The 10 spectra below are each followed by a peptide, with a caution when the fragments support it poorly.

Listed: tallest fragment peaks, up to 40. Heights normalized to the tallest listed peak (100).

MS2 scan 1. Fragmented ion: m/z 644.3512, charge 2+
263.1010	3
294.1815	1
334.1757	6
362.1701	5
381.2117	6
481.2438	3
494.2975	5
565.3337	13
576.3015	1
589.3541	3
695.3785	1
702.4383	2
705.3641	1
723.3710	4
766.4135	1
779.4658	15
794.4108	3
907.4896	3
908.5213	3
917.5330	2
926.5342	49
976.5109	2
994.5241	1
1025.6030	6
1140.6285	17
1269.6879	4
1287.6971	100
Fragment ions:
- 294.1815: y2
- 381.2117: y3
- 494.2975: y4
- 565.3337: y5
- 779.4658: y6
- 926.5342: y7
- 1025.6030: y8
- 1140.6285: y9
- 263.1010: b2
- 362.1701: b3
- 723.3710: b5
- 794.4108: b6
- 907.4896: b7
- 994.5241: b8
- 908.5213: y7-18
- 705.3641: b5-18
- 976.5109: b8-18
- 334.1757: a3
- 695.3785: a5
- 766.4135: a6
- 1287.6971: precursor
- 576.3015: internal DVFK(+86.04)
Potential peptides:
- FDVFK(+86.04)AISFK - probable, 90%
Modifications: hydroxyisobutyrylation on K5 | Theoretical neutral mass: 1286.6911 Da | Observed mass: 1286.688 Da

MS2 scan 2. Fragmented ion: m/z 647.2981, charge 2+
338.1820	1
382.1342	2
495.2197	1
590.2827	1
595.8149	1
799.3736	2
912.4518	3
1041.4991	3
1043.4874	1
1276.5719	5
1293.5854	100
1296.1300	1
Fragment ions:
- 338.1820: y2
- 799.3736: y5
- 912.4518: y6
- 1041.4991: y7
- 382.1342: b3
- 495.2197: b4
- 1293.5854: precursor
Potential peptides:
- DHELC(+57.02)K(+86.04)SYR - uncertain, 40%
Observed mass: 1292.582 Da

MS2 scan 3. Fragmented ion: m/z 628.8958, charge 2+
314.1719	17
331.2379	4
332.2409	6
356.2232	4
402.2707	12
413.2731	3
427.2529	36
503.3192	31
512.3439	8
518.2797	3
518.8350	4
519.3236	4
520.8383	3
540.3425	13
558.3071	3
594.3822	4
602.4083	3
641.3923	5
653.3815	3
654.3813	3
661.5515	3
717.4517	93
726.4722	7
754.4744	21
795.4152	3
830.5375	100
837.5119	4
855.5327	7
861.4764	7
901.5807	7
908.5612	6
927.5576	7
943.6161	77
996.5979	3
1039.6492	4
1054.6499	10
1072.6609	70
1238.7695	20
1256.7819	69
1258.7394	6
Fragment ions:
- 331.2379: y3
- 402.2707: y4
- 503.3192: y5
- 717.4517: y6
- 830.5375: y7
- 943.6161: y8
- 1072.6609: y9
- 314.1719: b3
- 427.2529: b4
- 540.3425: b5
- 754.4744: b6
- 855.5327: b7
- 1039.6492: b9
- 1054.6499: y9-18
- 837.5119: b7-18
- 908.5612: b8-18
- 512.3439: a5
- 1256.7819: precursor
Potential peptides:
- ALELLK(+86.04)TAIAK - probable, 90%
Modifications: hydroxyisobutyrylation on K6 | Theoretical neutral mass: 1255.7751 Da | Observed mass: 1255.777 Da

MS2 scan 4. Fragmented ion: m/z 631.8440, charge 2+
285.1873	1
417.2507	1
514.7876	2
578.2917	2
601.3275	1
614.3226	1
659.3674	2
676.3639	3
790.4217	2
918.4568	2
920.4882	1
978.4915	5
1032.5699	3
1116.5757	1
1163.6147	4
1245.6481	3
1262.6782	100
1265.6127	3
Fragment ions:
- 676.3639: y4
- 1032.5699: y7
- 1163.6147: y8
- 1116.5757: b8
- 1262.6782: precursor
Potential peptides:
- VMLDKWEK(+86.04)K - outside chance, 35%
Observed mass: 1261.673 Da

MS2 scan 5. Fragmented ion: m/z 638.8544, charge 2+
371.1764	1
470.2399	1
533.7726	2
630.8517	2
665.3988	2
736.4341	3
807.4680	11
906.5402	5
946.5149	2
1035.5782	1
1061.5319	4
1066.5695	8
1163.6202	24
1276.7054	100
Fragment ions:
- 665.3988: y4
- 736.4341: y5
- 807.4680: y6
- 906.5402: y7
- 1066.5695: y8
- 1163.6202: y9
- 371.1764: b3
- 470.2399: b4
- 1276.7054: precursor
Potential peptides:
- LPC(+57.02)VAAK(+86.04)IYR - probable, 85%
Modifications: carbamidomethylation on C3 and hydroxyisobutyrylation on K7 | Theoretical neutral mass: 1275.7009 Da | Observed mass: 1275.694 Da

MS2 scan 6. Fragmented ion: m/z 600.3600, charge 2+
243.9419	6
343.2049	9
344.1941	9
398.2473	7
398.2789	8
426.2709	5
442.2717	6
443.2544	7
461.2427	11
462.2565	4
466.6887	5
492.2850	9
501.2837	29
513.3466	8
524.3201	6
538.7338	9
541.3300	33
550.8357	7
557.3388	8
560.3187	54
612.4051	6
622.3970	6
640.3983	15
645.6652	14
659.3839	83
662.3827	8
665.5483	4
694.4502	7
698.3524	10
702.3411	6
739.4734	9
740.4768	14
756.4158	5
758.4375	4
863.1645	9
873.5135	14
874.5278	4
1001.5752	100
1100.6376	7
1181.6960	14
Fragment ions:
- 461.2427: y4
- 560.3187: y5
- 659.3839: y6
- 873.5135: y7
- 1001.5752: y9
- 501.2837: y9^2+
- 1100.6376: y10
- 550.8357: y10^2+
- 541.3300: b5
- 640.3983: b6
- 739.4734: b7
- 492.2850: y9-18^2+
- 622.3970: b6-18
- 612.4051: a6
Potential peptides:
- VVGAK(+86.04)VVTNAR - probable, 90%
Modifications: hydroxyisobutyrylation on K5 | Theoretical neutral mass: 1198.7034 Da | Observed mass: 1198.705 Da

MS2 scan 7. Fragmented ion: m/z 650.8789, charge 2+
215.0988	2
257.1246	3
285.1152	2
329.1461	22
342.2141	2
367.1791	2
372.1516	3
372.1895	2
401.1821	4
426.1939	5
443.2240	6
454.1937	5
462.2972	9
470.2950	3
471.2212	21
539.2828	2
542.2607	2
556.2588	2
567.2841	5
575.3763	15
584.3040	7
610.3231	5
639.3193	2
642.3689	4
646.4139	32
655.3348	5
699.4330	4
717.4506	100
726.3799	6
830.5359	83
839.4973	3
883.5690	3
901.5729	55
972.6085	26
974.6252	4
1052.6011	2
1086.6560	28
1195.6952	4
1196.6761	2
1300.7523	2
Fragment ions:
- 462.2972: y3
- 575.3763: y4
- 646.4139: y5
- 717.4506: y6
- 830.5359: y7
- 901.5729: y8
- 972.6085: y9
- 1086.6560: y10
- 329.1461: b3
- 471.2212: b5
- 584.3040: b6
- 726.3799: b8
- 883.5690: y8-18
- 454.1937: b5-17
- 443.2240: a5
- 642.3689: precursor-17^2+
- 1300.7523: precursor
- 257.1246: internal NAA
- 470.2950: internal AAIK(+86.04)
Potential peptides:
- DVNAAIAAIK(+86.04)TK - probable, 85%
Modifications: hydroxyisobutyrylation on K10 | Theoretical neutral mass: 1299.7398 Da | Observed mass: 1299.743 Da

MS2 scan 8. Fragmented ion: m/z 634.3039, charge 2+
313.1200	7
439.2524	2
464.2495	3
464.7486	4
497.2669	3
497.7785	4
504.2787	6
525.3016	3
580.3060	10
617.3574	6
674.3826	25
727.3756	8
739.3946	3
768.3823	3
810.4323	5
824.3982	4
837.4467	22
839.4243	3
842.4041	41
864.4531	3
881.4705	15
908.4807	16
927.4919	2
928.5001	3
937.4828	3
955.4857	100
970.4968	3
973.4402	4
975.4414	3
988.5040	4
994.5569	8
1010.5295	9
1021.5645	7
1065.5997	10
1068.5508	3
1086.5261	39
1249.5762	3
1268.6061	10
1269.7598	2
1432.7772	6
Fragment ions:
- 313.1200: y2
- 580.3060: b4
- 727.3756: b5
- 842.4041: b6
- 955.4857: b7
- 1086.5261: b8
- 824.3982: b6-18
- 937.4828: b7-18
- 927.4919: a7
Potential peptides:
- LDHK(+86.04)FDLMY - probable, 90%
Modifications: hydroxyisobutyrylation on K4 | Theoretical neutral mass: 1266.5955 Da | Observed mass: 1266.593 Da

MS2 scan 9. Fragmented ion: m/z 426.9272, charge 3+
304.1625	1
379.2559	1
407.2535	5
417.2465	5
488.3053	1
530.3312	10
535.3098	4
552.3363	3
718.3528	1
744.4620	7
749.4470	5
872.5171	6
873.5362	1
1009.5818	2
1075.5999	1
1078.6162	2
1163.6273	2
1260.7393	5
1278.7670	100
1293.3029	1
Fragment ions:
- 304.1625: y2
- 417.2465: y3
- 530.3312: y4
- 744.4620: y5
- 872.5171: y6
- 1009.5818: y7
- 407.2535: b3
- 535.3098: b4
- 749.4470: b5
- 488.3053: b7^2+
- 379.2559: a3
- 1278.7670: precursor
Potential peptides:
- RLHQK(+86.04)LLER - probable, 90%
Modifications: hydroxyisobutyrylation on K5 | Theoretical neutral mass: 1277.7568 Da | Observed mass: 1277.760 Da

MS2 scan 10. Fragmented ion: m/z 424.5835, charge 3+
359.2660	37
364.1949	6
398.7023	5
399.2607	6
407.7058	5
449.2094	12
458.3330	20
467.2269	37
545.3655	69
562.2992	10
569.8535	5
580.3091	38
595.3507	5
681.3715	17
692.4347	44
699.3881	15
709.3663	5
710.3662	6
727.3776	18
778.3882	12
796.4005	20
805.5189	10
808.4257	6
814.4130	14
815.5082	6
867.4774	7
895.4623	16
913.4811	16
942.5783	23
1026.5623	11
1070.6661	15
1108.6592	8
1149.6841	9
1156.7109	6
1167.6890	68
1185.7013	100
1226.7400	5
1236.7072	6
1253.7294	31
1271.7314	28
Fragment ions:
- 359.2660: y3
- 458.3330: y4
- 545.3655: y5
- 692.4347: y6
- 805.5189: y7
- 942.5783: y8
- 1156.7109: y9
- 467.2269: b3
- 580.3091: b4
- 727.3776: b5
- 364.1949: b5^2+
- 814.4130: b6
- 407.7058: b6^2+
- 913.4811: b7
- 1026.5623: b8
- 569.8535: y9-18^2+
- 562.2992: b4-18
- 709.3663: b5-18
- 796.4005: b6-18
- 398.7023: b6-18^2+
- 895.4623: b7-18
- 699.3881: a5
- 1271.7314: precursor
- 399.2607: internal SVLV
Potential peptides:
- DK(+86.04)HLFSVLVK - probable, 90%
Modifications: hydroxyisobutyrylation on K2 | Theoretical neutral mass: 1270.7285 Da | Observed mass: 1270.729 Da

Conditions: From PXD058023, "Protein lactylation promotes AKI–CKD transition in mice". The sample analysed here came from Mus musculus. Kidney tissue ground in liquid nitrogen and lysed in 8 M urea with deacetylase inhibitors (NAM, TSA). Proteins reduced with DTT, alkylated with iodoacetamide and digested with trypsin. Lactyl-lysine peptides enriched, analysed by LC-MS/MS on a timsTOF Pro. The digestion used trypsin. Instrument of acquisition: timsTOF Pro. Charge deconvolution was applied to those fragments whose charge was readable.